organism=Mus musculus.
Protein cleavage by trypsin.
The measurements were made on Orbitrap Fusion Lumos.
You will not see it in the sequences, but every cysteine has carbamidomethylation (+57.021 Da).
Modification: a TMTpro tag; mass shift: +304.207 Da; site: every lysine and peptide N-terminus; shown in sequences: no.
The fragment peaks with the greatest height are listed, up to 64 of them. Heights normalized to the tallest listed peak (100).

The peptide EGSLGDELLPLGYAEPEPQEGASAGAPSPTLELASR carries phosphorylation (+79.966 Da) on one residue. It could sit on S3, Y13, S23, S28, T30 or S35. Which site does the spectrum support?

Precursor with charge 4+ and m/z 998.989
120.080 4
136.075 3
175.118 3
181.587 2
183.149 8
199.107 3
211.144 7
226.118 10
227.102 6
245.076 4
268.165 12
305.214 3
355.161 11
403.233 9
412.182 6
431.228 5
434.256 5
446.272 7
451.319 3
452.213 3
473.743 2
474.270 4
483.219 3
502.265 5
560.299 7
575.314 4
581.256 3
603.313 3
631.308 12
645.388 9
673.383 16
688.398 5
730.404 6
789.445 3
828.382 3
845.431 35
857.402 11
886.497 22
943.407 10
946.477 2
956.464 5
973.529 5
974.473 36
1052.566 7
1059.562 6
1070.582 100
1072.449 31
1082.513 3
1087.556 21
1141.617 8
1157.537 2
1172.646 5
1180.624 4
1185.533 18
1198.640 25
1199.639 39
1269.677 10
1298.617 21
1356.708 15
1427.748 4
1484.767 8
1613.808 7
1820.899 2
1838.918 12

b(7) at 1072.449, b(8) at 1185.533 and b(9) at 1298.617 can be explained by S3 but not by Y13. S3 fits b(7) at 1072.449, b(8) at 1185.533 and b(9) at 1298.617; the alternative, S23, fails to. Placement on S3 fits y(10) at 1070.582, b(7) at 1072.449 and y(12) at 1198.640; placement on S28 does not. S3 bears the modification, and the peptide is EGS(ph)LGDELLPLGYAEPEPQEGASAGAPSPTLELASR.

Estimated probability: 99%
What each peak is:
m/z 1070.582: y(10)
m/z 974.473: b(7)-H3PO4
m/z 845.431: b(6)-H3PO4
m/z 1072.449: b(7)
m/z 1198.640: y(12)
m/z 886.497: y(8)
m/z 1087.556: b(8)-H3PO4
m/z 1298.617: b(9)
m/z 1185.533: b(8)
m/z 673.383: b(4)-H3PO4
m/z 1356.708: y(14)
m/z 631.308: int(PLGYAE)
m/z 268.165: int(PLG)
m/z 1838.918: y(19)
m/z 355.161: int(EPQ)
m/z 226.118: int(PQ)
m/z 1269.677: y(13)
m/z 943.407: b(6)
m/z 1484.767: y(16)
m/z 1141.617: y(11)
m/z 183.149: int(LP-CO)
m/z 560.299: b(3)-H3PO4
m/z 1052.566: y(10)-H2O
m/z 211.144: int(LP)
m/z 446.272: y(4)
m/z 1613.808: y(17)
m/z 730.404: b(5)-H3PO4
m/z 227.102: int(EP)
m/z 412.182: int(PQEG)
m/z 434.256: b(1)
m/z 431.228: int(PLGY)
m/z 502.265: int(PLGYA)
m/z 688.398: y(6)
m/z 973.529: y(9)
m/z 245.076: int(DE)
m/z 1180.624: y(12)-H2O
m/z 575.314: y(5)
m/z 1427.748: y(15)
m/z 199.107: int(PT)
m/z 828.382: b(5)
m/z 305.214: intact tag
m/z 483.219: int(PQEGA)
m/z 175.118: y(1)
m/z 789.445: y(7)
m/z 136.075: immonium Y
m/z 452.213: int(PEPQ)
m/z 581.256: int(PEPQE)
m/z 1820.899: y(19)-H2O
m/z 1157.537: a(8)